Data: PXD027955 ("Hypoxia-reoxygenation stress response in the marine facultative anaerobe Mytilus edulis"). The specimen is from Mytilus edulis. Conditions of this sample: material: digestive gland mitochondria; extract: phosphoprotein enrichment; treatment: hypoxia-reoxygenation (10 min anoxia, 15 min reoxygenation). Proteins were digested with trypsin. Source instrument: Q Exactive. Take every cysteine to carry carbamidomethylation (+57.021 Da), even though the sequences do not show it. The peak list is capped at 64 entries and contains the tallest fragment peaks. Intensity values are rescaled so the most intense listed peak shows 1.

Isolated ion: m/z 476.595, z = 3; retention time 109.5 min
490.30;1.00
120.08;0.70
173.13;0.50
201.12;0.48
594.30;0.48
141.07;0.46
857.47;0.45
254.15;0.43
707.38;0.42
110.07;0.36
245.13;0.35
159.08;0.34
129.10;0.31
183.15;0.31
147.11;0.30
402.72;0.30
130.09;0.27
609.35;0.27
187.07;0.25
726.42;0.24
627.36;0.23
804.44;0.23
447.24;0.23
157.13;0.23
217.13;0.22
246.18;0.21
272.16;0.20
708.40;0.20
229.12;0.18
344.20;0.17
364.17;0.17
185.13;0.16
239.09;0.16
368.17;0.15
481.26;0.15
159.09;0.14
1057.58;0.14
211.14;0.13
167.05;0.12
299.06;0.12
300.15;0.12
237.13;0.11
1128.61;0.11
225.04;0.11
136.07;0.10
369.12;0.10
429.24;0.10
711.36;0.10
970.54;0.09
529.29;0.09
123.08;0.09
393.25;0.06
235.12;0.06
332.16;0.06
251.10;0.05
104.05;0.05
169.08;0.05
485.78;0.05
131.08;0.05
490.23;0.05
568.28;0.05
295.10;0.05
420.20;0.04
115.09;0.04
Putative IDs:
1. ADLASLMVHPFVK 99%
Formula: C66H106N16O17S
Matched intensity: 46%
Backbone bonds with an ion: 11 of 12
From protein: mitogen-activated protein kinase kinase (MEDL_66956, A0A8S3VCR2)
Stretches of unproven order: A1-D2
Peaks accounted for: 104.05 -> M immonium, 110.07 -> H immonium, 120.08 -> F immonium, 129.10 -> y1-H2O, 130.09 -> y1-NH3, 147.11 -> y1, 159.08 -> a2, 187.07 -> b2, 246.18 -> y2, 272.16 -> a3, 300.15 -> b3, 332.16 -> int SLM, 344.20 -> int LMV, 368.17 -> int MVH, 393.25 -> y3, 429.24 -> y7^2+, 481.26 -> int LMVH, 485.78 -> y8^2+, 490.30 -> y4, 529.29 -> y9^2+, 627.36 -> y5, 726.42 -> y6, 857.47 -> y7, 970.54 -> y8, 1057.58 -> y9, 1128.61 -> y10
Probably co-isolated: FPLFGGWK/2 at m/z 476.26, with 245.13 -> b2, 447.24 -> y4, 594.30 -> y5, 707.38 -> y6, 804.44 -> y7